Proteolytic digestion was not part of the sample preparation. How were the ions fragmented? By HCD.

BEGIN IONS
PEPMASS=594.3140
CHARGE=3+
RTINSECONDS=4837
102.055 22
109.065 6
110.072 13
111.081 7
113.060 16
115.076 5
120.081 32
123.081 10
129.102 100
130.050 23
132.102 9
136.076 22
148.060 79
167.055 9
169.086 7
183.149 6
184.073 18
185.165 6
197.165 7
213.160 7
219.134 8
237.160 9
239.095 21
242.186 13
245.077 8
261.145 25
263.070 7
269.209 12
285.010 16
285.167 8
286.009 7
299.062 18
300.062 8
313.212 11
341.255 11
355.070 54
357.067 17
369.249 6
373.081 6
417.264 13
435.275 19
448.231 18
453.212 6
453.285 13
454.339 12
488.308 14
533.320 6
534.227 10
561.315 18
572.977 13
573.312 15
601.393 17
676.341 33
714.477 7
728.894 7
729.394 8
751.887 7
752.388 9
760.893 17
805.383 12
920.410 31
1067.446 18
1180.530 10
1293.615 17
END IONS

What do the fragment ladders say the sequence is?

For precursor m/z 594.3140 and charge 3+: neutral mass 1779.920 Da.

y ladder as read from the C-terminus, with water plus a proton (19.018) as the base:
y1 148.060: +129.042 = E
y2 261.145: +113.085 = L/I
y4 488.308: +227.163 = possibly K + V (order not shown)
y5 601.393: +113.085 = L/I
y6 714.477: +113.084 = L/I
Gap from the last y ion to MH+: 1066.45 = a gap that this step does not resolve

b series, read from the N-terminus, starting from a proton (1.007):
b2 285.167: +284.160 = possibly Q + R (order not shown)
b3 448.231: +163.064 = Y
b4 561.315: +113.084 = L/I
b5 676.341: +115.026 = D
b6 805.383: +129.042 = E
b7 920.410: +115.027 = D
b8 1067.446: +147.036 = M(+15.99)
b9 1180.530: +113.084 = L/I
b10 1293.615: +113.085 = L/I

Together the steps give [284.160]YLDEDM(+15.99)LL[227.163]LE, with each open stretch written as its mass. Read L as L or I.

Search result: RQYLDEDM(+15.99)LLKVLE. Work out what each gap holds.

RQ weighs 284.160, for the gap of 284.160.
KV weighs 227.163, for the gap of 227.163.
Peptide mass: 1779.908 Da (calculated).

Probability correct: 99%
Fragment ions: {"148.060": "y1", "261.145": "y2", "488.308": "y4", "601.393": "y5", "714.477": "y6", "285.167": "b2", "448.231": "b3", "561.315": "b4", "676.341": "b5", "805.383": "b6", "920.410": "b7", "1067.446": "b8", "534.227": "b8++", "1180.530": "b9", "1293.615": "b10", "760.893": "b12++", "130.050": "y1-H2O", "751.887": "b12-H2O++", "533.320": "a4", "572.977": "precursor-CH4SO+++", "341.255": "int. LKV", "454.339": "int. LLKV", "102.055": "E immonium", "136.076": "Y immonium", "573.312": "precursor-CH4SO+++ iso1", "752.388": "b12-H2O++ iso1"}